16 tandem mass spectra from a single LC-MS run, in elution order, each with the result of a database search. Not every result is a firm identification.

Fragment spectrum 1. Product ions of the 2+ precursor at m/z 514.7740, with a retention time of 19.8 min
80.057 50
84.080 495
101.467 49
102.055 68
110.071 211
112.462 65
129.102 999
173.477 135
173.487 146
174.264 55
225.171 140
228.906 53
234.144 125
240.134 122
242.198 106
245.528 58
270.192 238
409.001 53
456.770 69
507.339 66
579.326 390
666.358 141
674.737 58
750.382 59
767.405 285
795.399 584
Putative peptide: no peptide assigned
Neutral mass: 1027.533 Da

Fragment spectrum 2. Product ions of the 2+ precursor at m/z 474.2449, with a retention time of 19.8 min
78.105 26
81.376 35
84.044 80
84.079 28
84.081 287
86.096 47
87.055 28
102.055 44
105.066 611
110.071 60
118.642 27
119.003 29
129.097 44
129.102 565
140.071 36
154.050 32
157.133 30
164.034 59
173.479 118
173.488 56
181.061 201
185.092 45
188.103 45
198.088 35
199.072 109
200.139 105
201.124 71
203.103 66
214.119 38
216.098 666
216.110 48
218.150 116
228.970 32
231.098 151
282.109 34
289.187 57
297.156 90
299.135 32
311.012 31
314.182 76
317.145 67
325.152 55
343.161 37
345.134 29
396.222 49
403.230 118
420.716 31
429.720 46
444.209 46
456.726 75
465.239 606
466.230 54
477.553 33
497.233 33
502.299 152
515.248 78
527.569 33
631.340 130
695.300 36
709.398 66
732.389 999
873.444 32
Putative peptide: SQTEVNAKA (prob. 99%)
Mass error: +3.5 ppm
Backbone bonds with an ion: 7 of 8
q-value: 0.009
Neutral mass: 946.475 Da
Annotation:
84.044  imm E-H2O
84.081  imm K-NH3
87.055  imm N
102.055  imm E
188.103  a2
198.088  b2-H2O
199.072  b2-NH3
200.139  y2-H2O
201.124  y2-NH3
203.103  int. TE-CO
214.119  int. VN
216.098  b2
218.150  y2
231.098  int. TE
289.187  y3
299.135  b3-H2O
314.182  int. NAK
317.145  b3
325.152  int. EVN-H2O
343.161  int. EVN
403.230  y4
420.716  b8-H2O++
429.720  b8++
444.209  int. TEVN
465.239  precursor-H2O++
502.299  y5
631.340  y6
732.389  y7

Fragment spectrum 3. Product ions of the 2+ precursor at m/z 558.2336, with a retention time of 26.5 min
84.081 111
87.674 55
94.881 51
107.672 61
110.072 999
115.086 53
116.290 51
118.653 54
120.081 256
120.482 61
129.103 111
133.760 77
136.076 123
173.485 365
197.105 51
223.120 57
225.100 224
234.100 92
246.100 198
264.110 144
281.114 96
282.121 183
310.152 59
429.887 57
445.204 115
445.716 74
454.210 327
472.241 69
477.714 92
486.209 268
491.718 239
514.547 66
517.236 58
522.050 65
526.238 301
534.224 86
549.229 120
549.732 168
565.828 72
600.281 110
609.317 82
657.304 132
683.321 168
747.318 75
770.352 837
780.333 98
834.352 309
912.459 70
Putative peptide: unassigned
Neutral mass: 1114.453 Da

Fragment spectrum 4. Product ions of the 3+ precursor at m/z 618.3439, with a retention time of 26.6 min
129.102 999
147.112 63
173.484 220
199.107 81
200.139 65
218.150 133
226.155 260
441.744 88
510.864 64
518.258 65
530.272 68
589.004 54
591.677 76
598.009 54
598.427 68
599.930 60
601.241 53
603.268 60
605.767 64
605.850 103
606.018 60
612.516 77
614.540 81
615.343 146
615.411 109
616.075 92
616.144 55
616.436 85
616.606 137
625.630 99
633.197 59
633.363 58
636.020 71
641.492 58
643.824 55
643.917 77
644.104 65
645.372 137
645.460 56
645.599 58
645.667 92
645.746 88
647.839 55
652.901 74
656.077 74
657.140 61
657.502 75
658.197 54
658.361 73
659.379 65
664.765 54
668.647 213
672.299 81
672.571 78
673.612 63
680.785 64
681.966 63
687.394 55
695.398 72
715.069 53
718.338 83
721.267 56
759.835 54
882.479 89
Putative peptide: unassigned
Neutral mass: 1852.010 Da

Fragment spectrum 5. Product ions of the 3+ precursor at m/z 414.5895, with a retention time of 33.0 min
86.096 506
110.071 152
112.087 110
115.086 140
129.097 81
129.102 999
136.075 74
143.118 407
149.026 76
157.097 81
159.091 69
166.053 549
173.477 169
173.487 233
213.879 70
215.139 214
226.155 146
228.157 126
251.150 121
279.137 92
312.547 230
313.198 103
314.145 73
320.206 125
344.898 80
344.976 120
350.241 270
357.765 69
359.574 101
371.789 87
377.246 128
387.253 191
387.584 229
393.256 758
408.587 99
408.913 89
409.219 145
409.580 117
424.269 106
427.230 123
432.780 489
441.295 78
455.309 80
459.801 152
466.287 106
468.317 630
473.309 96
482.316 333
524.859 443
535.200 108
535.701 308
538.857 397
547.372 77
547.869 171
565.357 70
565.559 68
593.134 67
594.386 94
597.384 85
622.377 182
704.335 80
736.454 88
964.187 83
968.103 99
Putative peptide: GVRAVRPKVLM(+15.99) (prob. 98%)
Mass error: +2.3 ppm
Backbone bonds with an ion: 7 of 10
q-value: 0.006
Neutral mass: 1240.747 Da
Annotation:
86.096  imm L/I
112.087  imm R-NH3
129.102  a2
157.097  b2
166.053  y1
215.139  y2-CH4SO
279.137  y2
313.198  b3
320.206  b6++
393.256  precursor-CH4SO+++
408.587  precursor-H2O+++
408.913  precursor-NH3+++
424.269  b8-NH3++
432.780  b8++
473.309  b9-H2O++
482.316  b9++
538.857  b10++
622.377  b6-NH3
736.454  b7

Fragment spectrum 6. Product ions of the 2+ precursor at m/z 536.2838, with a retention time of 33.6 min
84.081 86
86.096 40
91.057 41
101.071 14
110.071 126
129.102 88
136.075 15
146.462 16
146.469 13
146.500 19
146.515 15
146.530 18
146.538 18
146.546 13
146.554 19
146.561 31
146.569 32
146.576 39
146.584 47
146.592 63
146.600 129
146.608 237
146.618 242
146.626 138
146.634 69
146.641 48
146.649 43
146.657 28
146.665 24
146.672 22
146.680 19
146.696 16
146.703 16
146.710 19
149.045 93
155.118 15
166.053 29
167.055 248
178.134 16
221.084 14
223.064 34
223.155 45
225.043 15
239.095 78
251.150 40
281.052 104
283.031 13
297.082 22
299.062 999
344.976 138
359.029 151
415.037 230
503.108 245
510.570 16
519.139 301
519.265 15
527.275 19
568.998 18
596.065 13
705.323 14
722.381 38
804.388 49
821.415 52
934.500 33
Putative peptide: no peptide assigned
Neutral mass: 1070.553 Da

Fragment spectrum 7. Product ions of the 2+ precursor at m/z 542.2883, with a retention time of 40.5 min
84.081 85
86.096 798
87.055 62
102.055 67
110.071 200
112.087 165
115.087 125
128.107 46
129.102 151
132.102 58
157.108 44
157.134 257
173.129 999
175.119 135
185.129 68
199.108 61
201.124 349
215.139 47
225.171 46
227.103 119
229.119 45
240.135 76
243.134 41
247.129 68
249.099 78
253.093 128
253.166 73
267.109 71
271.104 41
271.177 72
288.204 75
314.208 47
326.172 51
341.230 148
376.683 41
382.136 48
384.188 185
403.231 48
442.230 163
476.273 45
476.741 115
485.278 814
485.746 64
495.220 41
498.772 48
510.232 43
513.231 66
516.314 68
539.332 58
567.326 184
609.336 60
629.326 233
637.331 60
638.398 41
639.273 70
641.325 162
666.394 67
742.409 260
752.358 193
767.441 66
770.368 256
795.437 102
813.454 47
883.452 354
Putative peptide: SLLEKEHDL (prob. 99%)
Mass error: +1.2 ppm
Backbone bonds with an ion: 8 of 8
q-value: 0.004
Neutral mass: 1082.562 Da
Annotation:
84.081  imm K-NH3
86.096  imm L/I
102.055  imm E
110.071  imm H
132.102  y1
173.129  a2
201.124  b2
215.139  int. LE-CO
229.119  y2-H2O
243.134  int. LE
247.129  y2
249.099  int. EH-H2O
253.093  int. HD
267.109  int. EH
314.208  b3
376.683  y6-H2O++
382.136  int. EHD
384.188  y3
442.230  y7++
476.741  b8++
495.220  y4-H2O
498.772  y8++
510.232  int. KEHD
513.231  y4
641.325  y5
752.358  y6-H2O
770.368  y6
883.452  y7

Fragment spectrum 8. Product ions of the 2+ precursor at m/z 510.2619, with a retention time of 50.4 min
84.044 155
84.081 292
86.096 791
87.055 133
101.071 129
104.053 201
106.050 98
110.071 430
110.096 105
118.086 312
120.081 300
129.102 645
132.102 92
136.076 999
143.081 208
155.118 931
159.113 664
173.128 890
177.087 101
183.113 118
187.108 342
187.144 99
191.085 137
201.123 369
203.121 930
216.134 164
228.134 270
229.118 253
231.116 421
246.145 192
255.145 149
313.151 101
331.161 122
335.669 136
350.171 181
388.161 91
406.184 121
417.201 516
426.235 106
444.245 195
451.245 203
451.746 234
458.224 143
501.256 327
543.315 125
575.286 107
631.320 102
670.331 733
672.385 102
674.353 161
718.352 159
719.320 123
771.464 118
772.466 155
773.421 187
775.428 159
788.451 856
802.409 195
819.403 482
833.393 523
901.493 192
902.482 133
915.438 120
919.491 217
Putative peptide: SLTSFQTHV (prob. 90%)
Mass error: +0.9 ppm
Backbone bonds with an ion: 5 of 8
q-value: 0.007
Neutral mass: 1018.509 Da
Annotation:
84.044  imm Q-NH3
86.096  imm L/I
101.071  imm Q
110.071  imm H
118.086  y1
120.081  imm F
173.128  a2
183.113  b2-H2O
201.123  b2
255.145  y2
501.256  precursor-H2O++
631.320  y5
718.352  y6
819.403  y7
Further peaks fit a co-eluting peptide: VMDSKIVQV, 2+, precursor 509.78. Ions: b2 231.116, y2 246.145, b6 674.353, b7 773.421, y7 788.451, y8 919.491

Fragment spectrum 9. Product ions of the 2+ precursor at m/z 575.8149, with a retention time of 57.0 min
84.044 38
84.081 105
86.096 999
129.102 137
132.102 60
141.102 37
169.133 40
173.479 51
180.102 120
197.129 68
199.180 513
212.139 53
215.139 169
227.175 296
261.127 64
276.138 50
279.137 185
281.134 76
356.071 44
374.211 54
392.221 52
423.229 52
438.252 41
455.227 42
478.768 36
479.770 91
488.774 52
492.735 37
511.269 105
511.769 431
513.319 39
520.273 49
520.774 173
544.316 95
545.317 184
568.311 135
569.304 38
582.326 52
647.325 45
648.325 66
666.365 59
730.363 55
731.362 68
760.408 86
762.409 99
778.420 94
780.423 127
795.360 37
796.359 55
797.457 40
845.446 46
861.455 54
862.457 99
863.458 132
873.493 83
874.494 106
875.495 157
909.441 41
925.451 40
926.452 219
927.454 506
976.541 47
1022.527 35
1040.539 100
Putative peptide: TLLCLSAIGM(+15.99)I (prob. 85%)
Mass error: +1.3 ppm
Backbone bonds with an ion: 4 of 10
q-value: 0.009
Neutral mass: 1149.615 Da
Annotation:
86.096  imm L/I
132.102  y1
197.129  b2-H2O
215.139  b2
261.127  y2-H2O
279.137  y2
544.316  b5
797.457  b8-H2O

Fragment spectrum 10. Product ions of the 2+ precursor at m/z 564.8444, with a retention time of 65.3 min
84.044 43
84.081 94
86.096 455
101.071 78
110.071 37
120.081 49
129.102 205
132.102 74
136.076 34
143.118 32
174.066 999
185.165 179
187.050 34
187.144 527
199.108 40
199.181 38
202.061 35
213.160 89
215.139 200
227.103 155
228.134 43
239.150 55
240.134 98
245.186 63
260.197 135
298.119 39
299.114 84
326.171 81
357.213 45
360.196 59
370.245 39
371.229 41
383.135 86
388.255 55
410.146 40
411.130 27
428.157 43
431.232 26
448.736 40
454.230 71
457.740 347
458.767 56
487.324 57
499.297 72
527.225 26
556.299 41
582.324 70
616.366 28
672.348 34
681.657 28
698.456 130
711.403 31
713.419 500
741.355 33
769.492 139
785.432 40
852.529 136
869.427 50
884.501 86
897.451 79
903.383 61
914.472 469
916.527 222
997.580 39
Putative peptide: LVM(+15.99)APRTVLL (prob. 90%)
Mass error: +0.5 ppm
Backbone bonds with an ion: 6 of 9
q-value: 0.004
Neutral mass: 1127.674 Da
Annotation:
86.096  imm L/I
132.102  y1
185.165  a2
213.160  b2
245.186  y2
360.196  b3
431.232  b4
458.767  y8++
499.297  b9++
698.456  y6
769.492  y7
785.432  b7
852.529  y8-CH4SO
884.501  b8
916.527  y8
997.580  b9

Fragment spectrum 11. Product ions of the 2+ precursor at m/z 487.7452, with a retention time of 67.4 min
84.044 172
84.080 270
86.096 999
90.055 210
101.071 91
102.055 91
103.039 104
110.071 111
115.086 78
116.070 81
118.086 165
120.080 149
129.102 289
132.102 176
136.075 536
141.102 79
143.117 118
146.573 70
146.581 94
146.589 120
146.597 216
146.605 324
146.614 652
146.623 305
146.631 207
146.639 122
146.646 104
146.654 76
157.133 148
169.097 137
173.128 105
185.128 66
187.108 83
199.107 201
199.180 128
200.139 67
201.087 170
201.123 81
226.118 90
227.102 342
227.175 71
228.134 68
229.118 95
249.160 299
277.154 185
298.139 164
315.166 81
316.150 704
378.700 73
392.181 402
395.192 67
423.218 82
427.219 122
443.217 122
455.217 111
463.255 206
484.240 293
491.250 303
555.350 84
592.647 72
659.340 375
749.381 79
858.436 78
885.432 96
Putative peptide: YLDVPAPEA (prob. 85%)
Mass error: +0.2 ppm
Backbone bonds with an ion: 5 of 8
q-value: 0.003
Neutral mass: 973.476 Da
Annotation:
84.044  imm E-H2O
86.096  imm L/I
90.055  y1
102.055  imm E
136.075  imm Y
201.087  y2-H2O
249.160  a2
277.154  b2
298.139  y3-H2O
316.150  y3
392.181  b3
395.192  int. PAPE
463.255  a4
484.240  y5
491.250  b4
659.340  b6
885.432  b8

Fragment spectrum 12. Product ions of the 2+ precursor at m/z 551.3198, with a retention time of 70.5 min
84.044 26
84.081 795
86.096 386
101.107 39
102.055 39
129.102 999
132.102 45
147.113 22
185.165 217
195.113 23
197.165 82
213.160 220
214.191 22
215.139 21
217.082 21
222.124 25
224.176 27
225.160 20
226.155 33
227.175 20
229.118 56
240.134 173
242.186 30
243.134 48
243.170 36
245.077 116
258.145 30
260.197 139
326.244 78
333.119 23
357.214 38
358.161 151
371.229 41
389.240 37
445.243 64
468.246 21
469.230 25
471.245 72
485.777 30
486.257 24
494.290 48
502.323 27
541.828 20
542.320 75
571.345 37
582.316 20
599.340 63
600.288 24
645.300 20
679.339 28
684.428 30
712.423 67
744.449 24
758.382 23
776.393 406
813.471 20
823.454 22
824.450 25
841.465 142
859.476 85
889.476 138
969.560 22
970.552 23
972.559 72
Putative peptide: no peptide assigned
Neutral mass: 1100.625 Da
Some peaks fit a peptide that may have been co-isolated: KLDELLEKL, 2+, precursor 550.83. Ions: y1 132.102, b2 242.186, y2 260.197, b3 357.214, y3 389.240, b4 486.257, y4 502.323, b5 599.340, b6 712.423, y6 744.449, b7 841.465, y7 859.476, b8 969.560, y8 972.559

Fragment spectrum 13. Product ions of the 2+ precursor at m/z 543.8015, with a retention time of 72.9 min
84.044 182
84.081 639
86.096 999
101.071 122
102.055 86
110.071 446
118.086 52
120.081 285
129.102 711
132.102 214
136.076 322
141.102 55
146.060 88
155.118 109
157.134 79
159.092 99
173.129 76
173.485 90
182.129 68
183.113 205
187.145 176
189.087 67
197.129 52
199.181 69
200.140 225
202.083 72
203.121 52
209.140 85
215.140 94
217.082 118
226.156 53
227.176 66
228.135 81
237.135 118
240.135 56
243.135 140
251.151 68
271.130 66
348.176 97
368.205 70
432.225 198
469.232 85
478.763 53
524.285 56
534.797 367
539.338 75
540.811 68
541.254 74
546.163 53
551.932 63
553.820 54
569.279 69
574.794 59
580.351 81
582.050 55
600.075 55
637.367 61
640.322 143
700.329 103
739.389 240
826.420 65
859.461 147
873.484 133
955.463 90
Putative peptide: no reliable match
Neutral mass: 1085.588 Da

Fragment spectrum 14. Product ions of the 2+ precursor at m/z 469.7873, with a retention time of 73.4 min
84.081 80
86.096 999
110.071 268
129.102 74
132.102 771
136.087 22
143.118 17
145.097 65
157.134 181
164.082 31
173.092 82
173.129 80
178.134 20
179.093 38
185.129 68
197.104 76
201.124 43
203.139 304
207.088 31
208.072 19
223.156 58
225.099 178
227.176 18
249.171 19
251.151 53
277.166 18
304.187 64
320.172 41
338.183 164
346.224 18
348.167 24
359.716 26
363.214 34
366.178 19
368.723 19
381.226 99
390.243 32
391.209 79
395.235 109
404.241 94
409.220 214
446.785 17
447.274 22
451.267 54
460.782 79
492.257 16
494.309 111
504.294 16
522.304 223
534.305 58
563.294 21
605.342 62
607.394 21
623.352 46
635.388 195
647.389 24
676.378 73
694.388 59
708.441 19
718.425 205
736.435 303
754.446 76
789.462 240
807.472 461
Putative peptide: ALSHILTAL (prob. 75%); LASHILTAL (prob. 15%)
Neutral mass: 937.560 Da
Annotation (first sequence):
86.096  imm L/I
110.071  imm H
132.102  y1
145.097  int. TA-CO
157.134  a2
173.092  int. TA
173.129  int. LS-CO
185.129  b2
197.104  int. SH-CO
201.124  int. LS
203.139  y2
207.088  int. SH-H2O
223.156  int. HI-CO
225.099  int. SH
227.176  int. IL
251.151  int. HI
304.187  y3
320.172  int. LSH-H2O
338.183  int. LSH
359.716  b7-H2O++
368.723  b7++
381.226  a4
391.209  b4-H2O
395.235  b8-H2O++
404.241  b8++
409.220  b4
451.267  int. LSHI
460.782  precursor-H2O++
494.309  a5
504.294  b5-H2O
522.304  b5
607.394  a6
635.388  b6
708.441  a7
718.425  b7-H2O
736.435  b7
754.446  y7
789.462  b8-H2O
807.472  b8

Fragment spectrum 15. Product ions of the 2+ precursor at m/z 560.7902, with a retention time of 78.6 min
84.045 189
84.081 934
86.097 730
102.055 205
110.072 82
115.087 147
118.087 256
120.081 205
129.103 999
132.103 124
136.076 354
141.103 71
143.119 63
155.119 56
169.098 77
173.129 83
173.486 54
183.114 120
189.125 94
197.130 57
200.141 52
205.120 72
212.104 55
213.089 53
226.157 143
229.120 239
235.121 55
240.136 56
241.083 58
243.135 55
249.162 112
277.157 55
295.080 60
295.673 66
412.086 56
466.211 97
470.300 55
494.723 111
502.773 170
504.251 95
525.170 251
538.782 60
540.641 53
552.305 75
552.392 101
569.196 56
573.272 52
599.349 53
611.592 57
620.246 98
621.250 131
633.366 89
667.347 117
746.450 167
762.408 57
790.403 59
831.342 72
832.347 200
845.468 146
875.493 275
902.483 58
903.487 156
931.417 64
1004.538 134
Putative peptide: no reliable match
Neutral mass: 1119.566 Da

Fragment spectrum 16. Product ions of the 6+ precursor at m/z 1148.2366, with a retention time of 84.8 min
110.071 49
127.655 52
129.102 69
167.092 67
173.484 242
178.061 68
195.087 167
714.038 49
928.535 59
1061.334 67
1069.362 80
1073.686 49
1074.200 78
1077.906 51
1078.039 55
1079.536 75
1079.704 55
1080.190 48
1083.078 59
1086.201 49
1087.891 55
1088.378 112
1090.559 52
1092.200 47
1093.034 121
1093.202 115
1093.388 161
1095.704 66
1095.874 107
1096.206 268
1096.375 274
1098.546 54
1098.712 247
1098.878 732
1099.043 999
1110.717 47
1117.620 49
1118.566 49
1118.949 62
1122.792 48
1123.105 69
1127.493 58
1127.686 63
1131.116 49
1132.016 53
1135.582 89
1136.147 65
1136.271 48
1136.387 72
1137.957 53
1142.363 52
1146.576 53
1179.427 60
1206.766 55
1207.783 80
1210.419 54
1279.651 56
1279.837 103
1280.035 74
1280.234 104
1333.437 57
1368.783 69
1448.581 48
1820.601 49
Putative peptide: unknown
Neutral mass: 6883.376 Da

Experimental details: The origin of the sample is Homo sapiens. Conditions of this sample: run type: fraction series; strain: SK-N-MC expressing HLA-A*02:01; material: cells; health: Ewing sarcoma; treatment: interferon gamma; dose: 100 IU/mL; time: 24 h; extract: HLA class I peptides (bb7.2 immunoprecipitation); fraction: 7. Undigested sample; no protease applied. MS2 spectra: HCD, acquired on Orbitrap Fusion.